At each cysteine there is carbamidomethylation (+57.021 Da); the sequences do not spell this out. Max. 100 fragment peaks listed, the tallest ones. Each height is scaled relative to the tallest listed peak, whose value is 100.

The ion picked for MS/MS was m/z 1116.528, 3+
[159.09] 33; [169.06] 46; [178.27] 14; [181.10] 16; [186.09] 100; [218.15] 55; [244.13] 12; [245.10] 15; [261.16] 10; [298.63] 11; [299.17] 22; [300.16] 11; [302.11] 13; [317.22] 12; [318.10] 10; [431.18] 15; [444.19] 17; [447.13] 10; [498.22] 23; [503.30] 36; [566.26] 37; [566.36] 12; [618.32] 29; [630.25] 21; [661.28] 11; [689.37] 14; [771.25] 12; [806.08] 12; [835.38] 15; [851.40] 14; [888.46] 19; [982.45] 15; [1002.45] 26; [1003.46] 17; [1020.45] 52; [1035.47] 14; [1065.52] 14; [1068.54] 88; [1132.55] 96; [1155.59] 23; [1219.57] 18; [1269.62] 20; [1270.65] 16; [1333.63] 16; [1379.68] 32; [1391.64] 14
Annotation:
218.15 y2 +AK
317.22 y3 +V
503.30 y4 +W
618.32 y5 +D
689.37 y6 +A
888.46 y8 +AQ
1035.47 y9 +M[Oxidation]
1132.55 y10 +P
1219.57 y11 +S
1333.63 y12 +N
186.09 b2 +GQ
299.17 b3 +L
1020.45 b9
1379.68 b12 +LFV
1068.54 y10-CH4SO
1269.62 y12-CH4SO
169.06 b2-NH3
1002.45 b9-H2O
244.13 DK internal
245.10 PM[Oxidation] internal
261.16 FL internal
302.11 DW internal
431.18 LSDD internal
444.19 PM[Oxidation]AQ internal
447.13 SDDE internal
630.25 PM[Oxidation]AQAD internal
159.09 imm(W)
Proposed peptide: GQLSDDEKFLFVDKNFMNSPM[Oxidation]AQADWVAK [99%]
PTMs: oxidation on M21
Monoisotopic mass: 3346.5638 Da
Share of listed intensity explained: 74%
Neutral mass: 3346.562 Da
Order taken from the database: G1-Q2, S4-F9, L10-V12, D13-M17, A22-Q23, A28-K29

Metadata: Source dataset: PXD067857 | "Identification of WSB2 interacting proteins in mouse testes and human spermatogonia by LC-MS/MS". Organisms in this study: Homo sapiens and Mus musculus. The study identifies proteins interacting with WSB2 in mouse testes and in a human spermatogonia cell line. Lysates were immunoprecipitated with an anti-WSB2 antibody or control IgG and the co-precipitated proteins identified by label-free LC-MS/MS. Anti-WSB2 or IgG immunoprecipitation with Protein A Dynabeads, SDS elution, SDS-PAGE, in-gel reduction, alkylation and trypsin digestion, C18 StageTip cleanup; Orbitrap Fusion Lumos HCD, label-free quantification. Recorded for this sample: material: testis lysate; treatment: control IgG pull-down. Peptides were produced with trypsin as the protease. Tandem mass spectra were obtained on Orbitrap Fusion Lumos. Processing: isotope clusters collapsed and converted to charge 1; other peaks left as measured.